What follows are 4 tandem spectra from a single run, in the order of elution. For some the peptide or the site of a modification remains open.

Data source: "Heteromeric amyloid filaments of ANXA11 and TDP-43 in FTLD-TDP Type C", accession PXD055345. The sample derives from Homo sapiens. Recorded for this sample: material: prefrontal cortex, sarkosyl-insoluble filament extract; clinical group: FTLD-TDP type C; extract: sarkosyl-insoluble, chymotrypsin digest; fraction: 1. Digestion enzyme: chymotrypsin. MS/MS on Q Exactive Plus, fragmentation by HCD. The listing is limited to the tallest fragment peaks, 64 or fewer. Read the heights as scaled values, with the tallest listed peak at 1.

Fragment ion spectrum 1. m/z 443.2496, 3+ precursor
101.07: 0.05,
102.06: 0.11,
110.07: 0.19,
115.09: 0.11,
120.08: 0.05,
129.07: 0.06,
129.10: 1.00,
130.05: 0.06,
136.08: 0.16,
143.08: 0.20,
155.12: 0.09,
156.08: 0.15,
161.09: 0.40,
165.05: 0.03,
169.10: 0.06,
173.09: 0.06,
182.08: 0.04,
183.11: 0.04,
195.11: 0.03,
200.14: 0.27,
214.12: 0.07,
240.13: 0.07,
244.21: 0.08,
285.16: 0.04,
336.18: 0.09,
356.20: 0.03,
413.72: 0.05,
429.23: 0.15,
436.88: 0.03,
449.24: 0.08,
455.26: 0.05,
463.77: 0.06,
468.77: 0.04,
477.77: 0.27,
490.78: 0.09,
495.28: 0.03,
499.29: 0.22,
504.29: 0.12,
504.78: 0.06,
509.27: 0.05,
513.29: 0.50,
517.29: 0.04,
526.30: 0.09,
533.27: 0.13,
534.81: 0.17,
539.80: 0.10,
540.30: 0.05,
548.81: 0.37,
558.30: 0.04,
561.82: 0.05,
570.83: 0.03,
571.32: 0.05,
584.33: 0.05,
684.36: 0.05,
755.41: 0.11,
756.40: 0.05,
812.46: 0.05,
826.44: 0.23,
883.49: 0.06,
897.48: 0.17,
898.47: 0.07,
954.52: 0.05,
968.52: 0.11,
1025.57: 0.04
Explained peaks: 161.09 = y2 +AA, 200.14 = b2 +KA, 455.26 = b5 +PGT, 812.46 = b9, 883.49 = b10 +A, 954.52 = b11 +A, 477.77 = b11^2, 1025.57 = b12 +A, 513.29 = b12^2, 548.81 = b13^2 +A, 584.33 = b14^2 +A, 143.08 = y2-H2O, 214.12 = y3-H2O, 285.16 = y4-H2O, 183.11 = b2-NH3, 169.10 = b4-NH3^2, 468.77 = b11-H2O^2, 504.29 = b12-H2O^2, 504.78 = b12-NH3^2, 539.80 = b13-H2O^2, 540.30 = b13-NH3^2
What it could be:
- KAPGTKGTAAAAAAAA	0.90
Chemical formula: C56H98N18O19; Bonds covered: 8 of 15; Measured neutral mass: 1326.727 Da; Stretches of unproven order: K1-A2, P3-T5, K6-A9

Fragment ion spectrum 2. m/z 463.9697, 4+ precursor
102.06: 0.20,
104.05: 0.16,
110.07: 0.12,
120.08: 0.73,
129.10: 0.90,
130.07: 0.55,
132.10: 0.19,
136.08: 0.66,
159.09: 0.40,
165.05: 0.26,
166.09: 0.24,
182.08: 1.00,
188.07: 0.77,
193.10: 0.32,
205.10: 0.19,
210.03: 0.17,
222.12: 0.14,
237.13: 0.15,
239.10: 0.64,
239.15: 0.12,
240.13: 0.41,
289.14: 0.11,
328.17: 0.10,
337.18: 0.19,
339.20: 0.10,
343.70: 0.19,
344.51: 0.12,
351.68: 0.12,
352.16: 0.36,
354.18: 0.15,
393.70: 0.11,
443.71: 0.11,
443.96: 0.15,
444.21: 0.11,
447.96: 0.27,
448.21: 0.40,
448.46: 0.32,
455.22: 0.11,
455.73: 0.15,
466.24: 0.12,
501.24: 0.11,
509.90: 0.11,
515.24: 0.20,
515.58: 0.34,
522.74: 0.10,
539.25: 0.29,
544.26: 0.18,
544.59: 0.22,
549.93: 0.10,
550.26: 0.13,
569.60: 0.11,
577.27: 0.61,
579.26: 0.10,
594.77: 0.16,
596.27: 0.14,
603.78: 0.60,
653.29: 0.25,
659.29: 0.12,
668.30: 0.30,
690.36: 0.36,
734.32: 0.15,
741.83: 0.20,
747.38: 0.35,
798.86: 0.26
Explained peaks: 205.10 = y1 +W, 539.25 = y9^2, 603.78 = y10^2 +E, 668.30 = y11^2 +E, 741.83 = y12^2 +F, 798.86 = y13^2 +N, 596.27 = b10^2, 550.26 = b14^3, 594.77 = y10-H2O^2, 659.29 = y11-H2O^2, 239.15 = b2-H2O, 240.13 = b2-NH3, 120.08 = b2-H2O^2, 354.18 = b3-NH3, 501.24 = b4-NH3, 102.06 = immonium E, 159.09 = immonium W
What it could be:
- QKNFEESRDGRVDSW	0.99
Chemical formula: C78H117N25O28; Bonds covered: 7 of 14; Measured neutral mass: 1851.850 Da; Stretches of unproven order: Q1-K2, S7-G10, R11-S14

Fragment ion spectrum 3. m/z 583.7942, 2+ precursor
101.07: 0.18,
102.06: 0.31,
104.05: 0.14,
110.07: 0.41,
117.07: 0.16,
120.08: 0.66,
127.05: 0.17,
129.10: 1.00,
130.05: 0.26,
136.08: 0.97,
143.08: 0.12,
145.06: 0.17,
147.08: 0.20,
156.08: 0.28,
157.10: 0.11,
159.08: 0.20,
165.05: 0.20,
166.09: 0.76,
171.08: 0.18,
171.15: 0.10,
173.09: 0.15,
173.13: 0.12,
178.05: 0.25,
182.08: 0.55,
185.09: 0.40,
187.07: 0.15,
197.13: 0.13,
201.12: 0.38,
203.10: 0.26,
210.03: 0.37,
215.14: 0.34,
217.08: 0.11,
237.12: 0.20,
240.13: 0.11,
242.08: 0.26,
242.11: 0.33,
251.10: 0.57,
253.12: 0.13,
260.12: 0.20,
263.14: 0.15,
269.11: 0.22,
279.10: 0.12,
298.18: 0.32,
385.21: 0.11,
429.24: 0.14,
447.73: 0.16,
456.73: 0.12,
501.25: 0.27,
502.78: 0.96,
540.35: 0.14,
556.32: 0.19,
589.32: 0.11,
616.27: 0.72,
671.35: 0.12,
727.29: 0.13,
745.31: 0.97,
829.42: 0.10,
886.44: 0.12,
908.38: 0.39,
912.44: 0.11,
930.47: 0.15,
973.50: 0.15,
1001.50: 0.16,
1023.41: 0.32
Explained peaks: 166.09 = y1 +F, 237.12 = y2 +A, 829.42 = b7, 930.47 = b8 +T, 1001.50 = b9 +A, 501.25 = b9^2, 912.44 = b8-H2O, 456.73 = b8-H2O^2, 102.06 = a1, 101.07 = immonium Q, 120.08 = immonium F
What it could be:
- ENQRVTTTAF	0.30
Measured neutral mass: 1165.574 Da

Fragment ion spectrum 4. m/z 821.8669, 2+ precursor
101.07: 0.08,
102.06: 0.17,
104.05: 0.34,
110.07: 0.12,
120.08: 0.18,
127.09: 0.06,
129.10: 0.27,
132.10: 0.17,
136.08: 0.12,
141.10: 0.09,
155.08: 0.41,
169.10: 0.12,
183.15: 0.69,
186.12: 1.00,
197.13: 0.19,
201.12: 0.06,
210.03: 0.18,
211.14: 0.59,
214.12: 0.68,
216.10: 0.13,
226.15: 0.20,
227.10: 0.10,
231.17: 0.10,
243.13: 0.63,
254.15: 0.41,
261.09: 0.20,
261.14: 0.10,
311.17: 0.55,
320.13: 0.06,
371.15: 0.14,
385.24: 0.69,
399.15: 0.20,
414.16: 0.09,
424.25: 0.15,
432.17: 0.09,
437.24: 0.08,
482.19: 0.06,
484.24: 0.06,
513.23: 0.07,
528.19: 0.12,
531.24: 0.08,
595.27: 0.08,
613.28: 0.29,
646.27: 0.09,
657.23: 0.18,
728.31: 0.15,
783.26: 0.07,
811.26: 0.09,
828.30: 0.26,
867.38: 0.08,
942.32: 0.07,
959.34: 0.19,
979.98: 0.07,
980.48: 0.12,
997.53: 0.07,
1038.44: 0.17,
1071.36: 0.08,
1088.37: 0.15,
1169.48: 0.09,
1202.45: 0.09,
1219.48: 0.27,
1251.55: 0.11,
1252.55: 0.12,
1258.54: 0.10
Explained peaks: 132.10 = y1 +L, 261.14 = y2 +E, 1219.48 = y11, 214.12 = b2 +NV, 311.17 = b3 +P, 424.25 = b4 +I, 1251.55 = b12, 243.13 = y2-H2O, 1202.45 = y11-NH3, 186.12 = a2, 399.15 = internal-PEGD, 437.24 = internal-PIPE, 528.19 = internal-PEGDE, 657.23 = internal-PEGDEE, 102.06 = immonium E, 104.05 = immonium M, 1252.55 = b12 M+1
What it could be:
- NVPIPEGDEEGNMEL	0.90
Chemical formula: C68H107N17O28S; Bonds covered: 6 of 14; Measured neutral mass: 1641.719 Da; Stretches of unproven order: N1-V2, P5-N12
Probable co-eluting peptide: ESSQVDPGTDLEPGVL (2+, m/z 821.89): 231.17 = y2, 385.24 = y4, 531.24 = b5, 646.27 = b6, 997.53 = y10, 1258.54 = b12